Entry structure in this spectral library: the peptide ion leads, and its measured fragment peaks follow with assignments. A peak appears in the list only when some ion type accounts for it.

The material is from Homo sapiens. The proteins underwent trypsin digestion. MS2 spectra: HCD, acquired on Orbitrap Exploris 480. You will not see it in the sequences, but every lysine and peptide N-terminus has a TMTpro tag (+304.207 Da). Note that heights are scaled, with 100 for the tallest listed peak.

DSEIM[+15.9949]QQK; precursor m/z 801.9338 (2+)
305.215 48 cleaved tag
392.247 7 a1
420.241 69 b1
451.320 66 y1
479.278 6 a2
507.272 23 b2
561.367 4 y2-H2O
562.353 8 y2-NH3
579.379 29 y2
608.321 31 a3
618.303 7 b3-H2O
636.316 100 b3
690.411 32 y3-NH3
707.437 22 y3
721.405 62 a4
749.399 68 b4
769.937 51 parent-CH4SO(2+)
790.473 47 y4-CH4SO
832.436 27 b5-CH4SO
854.472 9 y4
896.436 13 b5
903.558 18 y5-CH4SO
960.497 22 b6-CH4SO
1024.498 5 b6
1088.554 17 b7-CH4SO
1119.632 14 y7-CH4SO
1152.553 5 b7
Probability: 0.99

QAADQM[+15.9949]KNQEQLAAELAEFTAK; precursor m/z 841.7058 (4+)
120.081 55 imm(F)
258.109 8 int(AAD)
272.125 8 int(AAE)
305.215 42 cleaved tag
433.273 18 b1
450.262 17 y5(2+)
451.320 100 y1
504.312 9 b2
522.357 51 y2
575.348 13 b3
623.404 43 y3
690.375 22 b4
699.389 22 b7(2+)
756.409 16 b8(2+)
770.471 21 y4
818.435 9 b5
820.441 15 b9(2+)
881.502 8 y5-H2O
884.959 18 b10(2+)
899.517 20 y5
948.991 24 b11(2+)
970.552 11 y6
1005.535 11 b12(2+)
1041.053 10 b13(2+)
1141.093 6 b15(2+)
Probability: 0.99

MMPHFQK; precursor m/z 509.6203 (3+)
110.071 55 imm(H)
120.081 34 imm(F)
207.124 17 int(PH-CO)
235.119 17 int(PH)
257.140 3 int(HF-CO)
285.135 4 int(HF)
305.215 28 cleaved tag
382.188 4 int(PHF)
401.208 8 b4(2+)
408.260 10 a1
432.256 5 y4(2+)
436.255 63 b1
451.320 27 y1
480.783 2 y5(2+)
539.305 7 a2
562.351 8 y2-NH3
567.295 100 b2
579.378 15 y2
664.348 5 b3
726.447 17 y3
773.414 3 a4
801.408 5 b4
863.505 3 y4
948.475 2 b5
960.555 3 y5
Probability: 0.99